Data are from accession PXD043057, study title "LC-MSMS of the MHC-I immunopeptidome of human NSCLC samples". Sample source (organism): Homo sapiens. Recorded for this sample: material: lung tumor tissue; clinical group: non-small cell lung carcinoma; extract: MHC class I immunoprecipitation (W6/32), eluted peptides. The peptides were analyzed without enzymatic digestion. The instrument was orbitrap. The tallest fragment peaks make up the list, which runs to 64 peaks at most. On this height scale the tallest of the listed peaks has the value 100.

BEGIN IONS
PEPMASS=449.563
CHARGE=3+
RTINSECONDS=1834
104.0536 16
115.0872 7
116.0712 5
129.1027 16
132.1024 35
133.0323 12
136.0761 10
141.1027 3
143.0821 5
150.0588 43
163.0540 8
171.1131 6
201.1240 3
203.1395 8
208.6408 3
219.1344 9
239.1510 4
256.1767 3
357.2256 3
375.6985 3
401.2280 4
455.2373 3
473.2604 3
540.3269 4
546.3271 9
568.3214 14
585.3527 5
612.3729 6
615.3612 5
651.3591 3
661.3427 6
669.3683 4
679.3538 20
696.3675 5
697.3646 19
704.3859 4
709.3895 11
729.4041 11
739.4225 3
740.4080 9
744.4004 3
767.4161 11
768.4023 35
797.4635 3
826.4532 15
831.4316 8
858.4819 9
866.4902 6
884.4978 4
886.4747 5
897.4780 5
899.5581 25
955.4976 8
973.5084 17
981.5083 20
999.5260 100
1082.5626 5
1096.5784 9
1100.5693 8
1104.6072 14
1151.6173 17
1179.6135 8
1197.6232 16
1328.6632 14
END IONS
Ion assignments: 150.06 = y1 | 455.24 = b4 | 568.32 = b5 | 797.46 = b7 | 884.50 = b8 | 999.53 = b9 | 1096.58 = b10 | 1197.62 = b11 | 866.49 = b8-H2O | 981.51 = b9-H2O | 1179.61 = b11-H2O | 540.33 = a5 | 104.05 = immonium M
Call: SPRNLKTSDPTM
Confidence: 98%
Calculated monoisotopic mass: 1345.6660 Da | Explained intensity: 34% | Cleavages seen: 7 of 11 | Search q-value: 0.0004 | Source protein: Collagen alpha-1(XII) chain (COL12A1, Q99715) | Position in protein: 1089-1100 | Taxon: Homo sapiens | Order taken from the database: S1-N4, K6-T7